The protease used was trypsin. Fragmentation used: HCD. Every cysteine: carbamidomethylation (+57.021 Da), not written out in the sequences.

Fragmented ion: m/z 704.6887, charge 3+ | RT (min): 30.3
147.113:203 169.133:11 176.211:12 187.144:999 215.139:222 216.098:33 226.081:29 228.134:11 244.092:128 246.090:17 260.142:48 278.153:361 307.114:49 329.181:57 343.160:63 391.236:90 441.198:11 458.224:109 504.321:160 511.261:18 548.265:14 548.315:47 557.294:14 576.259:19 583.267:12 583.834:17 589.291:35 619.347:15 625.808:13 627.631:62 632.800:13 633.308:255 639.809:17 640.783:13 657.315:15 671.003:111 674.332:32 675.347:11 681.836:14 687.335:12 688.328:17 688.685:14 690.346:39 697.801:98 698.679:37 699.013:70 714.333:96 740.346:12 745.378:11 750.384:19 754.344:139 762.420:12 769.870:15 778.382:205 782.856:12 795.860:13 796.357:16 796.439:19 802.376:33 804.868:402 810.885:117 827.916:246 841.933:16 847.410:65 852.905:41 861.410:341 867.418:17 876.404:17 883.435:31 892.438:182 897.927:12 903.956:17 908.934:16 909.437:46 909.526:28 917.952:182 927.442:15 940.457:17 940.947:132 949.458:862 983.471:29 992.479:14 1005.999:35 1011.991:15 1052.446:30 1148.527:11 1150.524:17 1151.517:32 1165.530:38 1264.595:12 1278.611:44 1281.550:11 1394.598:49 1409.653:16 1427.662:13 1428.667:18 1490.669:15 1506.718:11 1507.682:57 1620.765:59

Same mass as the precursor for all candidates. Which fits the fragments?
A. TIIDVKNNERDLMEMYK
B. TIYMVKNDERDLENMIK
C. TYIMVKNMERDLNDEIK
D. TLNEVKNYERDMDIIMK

D - TLNEVKNYERDMDIIMK.

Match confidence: secure
Identified fragments: 187.14 is a(2), 949.46 is y(15)++, 804.87 is b(13)++, 278.15 is y(2), 861.41 is b(14)++, 633.31 is y(15)+++, 827.92 is y(13)++, 215.14 is b(2), 778.38 is y(12)++, 147.11 is y(1), 892.44 is y(14)++, 917.95 is b(15)++, 504.32 is y(4), 940.95 is y(15)-NH3++, 244.09 is int NE, 671.00 is y(16)+++, 458.22 is b(4), 714.33 is y(11)++, 391.24 is y(3), 699.01 is prec-NH3+++, 847.41 is y(7)-H2O, 343.16 is int NEV, 329.18 is b(3), 260.14 is y(2)-H2O, 909.44 is b(15)-NH3++, 852.91 is b(14)-NH3++, 698.68 is prec-H2O+++, 1006.00 is y(16)++, 216.10 is int NE-CO, 883.44 is y(14)-H2O++, 983.47 is b(16)++, 226.08 is int NE-H2O, 750.38 is y(6), 1428.67 is y(11) iso1, 511.26 is y(8)++, 940.46 is y(15)-H2O++, 796.36 is b(13)-NH3++, 1409.65 is y(11)-H2O, 657.32 is y(10)++, 769.87 is y(12)-NH3++, 619.35 is y(5), 557.29 is b(5), 681.84 is b(11)++, 795.86 is b(13)-H2O++, 1427.66 is y(11), 228.13 is int LN, 441.20 is b(4)-NH3